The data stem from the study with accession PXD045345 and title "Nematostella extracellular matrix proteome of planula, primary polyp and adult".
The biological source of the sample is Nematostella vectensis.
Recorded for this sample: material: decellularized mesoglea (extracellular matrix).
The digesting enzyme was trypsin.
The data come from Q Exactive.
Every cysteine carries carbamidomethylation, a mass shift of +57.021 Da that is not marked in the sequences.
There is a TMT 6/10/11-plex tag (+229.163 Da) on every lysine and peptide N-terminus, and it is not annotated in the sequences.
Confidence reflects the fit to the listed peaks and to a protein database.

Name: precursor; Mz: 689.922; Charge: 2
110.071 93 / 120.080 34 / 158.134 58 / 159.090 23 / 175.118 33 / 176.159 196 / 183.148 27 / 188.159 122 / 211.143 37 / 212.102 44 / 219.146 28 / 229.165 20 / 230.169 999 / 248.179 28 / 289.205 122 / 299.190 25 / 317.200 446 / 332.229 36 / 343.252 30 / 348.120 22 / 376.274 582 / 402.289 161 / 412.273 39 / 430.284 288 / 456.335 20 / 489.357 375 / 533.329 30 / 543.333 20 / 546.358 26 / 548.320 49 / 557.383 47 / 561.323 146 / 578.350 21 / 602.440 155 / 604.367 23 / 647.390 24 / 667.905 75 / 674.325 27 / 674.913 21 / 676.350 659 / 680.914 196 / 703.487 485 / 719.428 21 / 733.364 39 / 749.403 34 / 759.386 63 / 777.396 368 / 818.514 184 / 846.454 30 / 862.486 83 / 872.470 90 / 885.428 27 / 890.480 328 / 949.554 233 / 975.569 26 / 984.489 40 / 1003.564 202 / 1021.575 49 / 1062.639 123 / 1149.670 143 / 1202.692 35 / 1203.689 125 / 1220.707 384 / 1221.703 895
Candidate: SIMDTILK (likely); or SLMDTILK (long shot)
Observed mass: 1377.829 Da
Peak annotations, taking the likeliest candidate: 376.274 (y1); 489.357 (y2); 602.440 (y3); 703.487 (y4); 818.514 (y5); 949.554 (y6); 1062.639 (y7); 317.200 (b1); 430.284 (b2); 561.323 (b3); 676.350 (b4); 777.396 (b5); 890.480 (b6); 1003.564 (b7); 412.273 (b2-H2O); 759.386 (b5-H2O); 872.470 (b6-H2O); 289.205 (a1); 402.289 (a2); 533.329 (a3); 749.403 (a5); 862.486 (a6); 975.569 (a7); 680.914 (precursor-H2O^2); 348.120 (int MDT); 230.169 (intact tag)